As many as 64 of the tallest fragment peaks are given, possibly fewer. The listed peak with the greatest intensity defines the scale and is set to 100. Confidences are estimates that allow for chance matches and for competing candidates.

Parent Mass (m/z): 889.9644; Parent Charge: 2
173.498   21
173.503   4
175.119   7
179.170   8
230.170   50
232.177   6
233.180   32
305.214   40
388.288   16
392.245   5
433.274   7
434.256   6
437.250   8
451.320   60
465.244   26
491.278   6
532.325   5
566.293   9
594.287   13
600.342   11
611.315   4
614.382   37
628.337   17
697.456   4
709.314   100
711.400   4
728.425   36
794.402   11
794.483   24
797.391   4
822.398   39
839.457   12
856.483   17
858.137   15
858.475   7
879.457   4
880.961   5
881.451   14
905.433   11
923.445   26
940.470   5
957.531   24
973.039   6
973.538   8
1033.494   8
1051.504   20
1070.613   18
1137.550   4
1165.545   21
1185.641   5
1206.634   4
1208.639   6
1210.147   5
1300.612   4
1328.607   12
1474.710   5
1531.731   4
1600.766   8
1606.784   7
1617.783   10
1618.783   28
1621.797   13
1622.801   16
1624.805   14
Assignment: [TMTpro]-C[Carbamidomethyl]EDITQNYK[TMTpro] (confident)
Share of listed intensity explained: 59% | Bonds covered: 8 of 8 | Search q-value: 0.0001 | Source protein: Protein 4.2 (Epb42, A6HPL9) | Location: 428-436 | Species: Rattus norvegicus
Identified fragments: 305.214 [tag ion] | 437.250 [a1] | 451.320 [y1] | 465.244 [b1] | 566.293 [a2] | 594.287 [b2] | 614.382 [y2] | 709.314 [b3] | 711.400 [y3-NH3] | 728.425 [y3] | 794.402 [a4] | 822.398 [b4] | 839.457 [y4-NH3] | 856.483 [y4] | 880.961 [precursor-H2O++] | 881.451 [precursor-NH3++] | 905.433 [b5-H2O] | 923.445 [b5] | 957.531 [y5] | 1033.494 [b6-H2O] | 1051.504 [b6] | 1070.613 [y6] | 1137.550 [a7] | 1165.545 [b7] | 1185.641 [y7] | 1300.612 [a8] | 1328.607 [b8]

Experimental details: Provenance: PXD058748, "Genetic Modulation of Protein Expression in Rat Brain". organism=Rattus norvegicus. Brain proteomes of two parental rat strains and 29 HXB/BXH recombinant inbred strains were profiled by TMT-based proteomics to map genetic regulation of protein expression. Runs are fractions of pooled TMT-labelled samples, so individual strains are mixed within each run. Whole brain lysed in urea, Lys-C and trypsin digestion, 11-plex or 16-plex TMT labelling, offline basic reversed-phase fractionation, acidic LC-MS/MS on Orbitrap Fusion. Experimental condition: material: whole brain. Digest: trypsin. Spectra from Orbitrap Fusion, fragmentation method HCD.